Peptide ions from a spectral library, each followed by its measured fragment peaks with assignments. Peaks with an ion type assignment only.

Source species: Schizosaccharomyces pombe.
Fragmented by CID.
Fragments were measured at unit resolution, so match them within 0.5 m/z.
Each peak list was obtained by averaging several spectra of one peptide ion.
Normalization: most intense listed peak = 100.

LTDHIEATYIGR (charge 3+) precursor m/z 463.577
232.30 35 y2
345.30 100 y3
390.80 15 b7^2
441.30 41 b8^2
508.60 73 y4
513.90 52 b9-H2O^2
530.40 19 y9^2
588.00 71 y10^2
780.40 13 b7
881.50 14 b8
ID confidence: 99%

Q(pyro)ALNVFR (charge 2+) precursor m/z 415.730
175.20 13 y1
296.10 5 b3
322.20 82 y2
393.20 2 b4-NH3
407.10 63 p-H2O^2
421.30 5 y3
509.20 100 b5
510.20 3 b5+i
535.40 10 y4
631.40 4 y5-NH3
639.30 7 b6-NH3
656.30 10 b6
ID confidence: 95%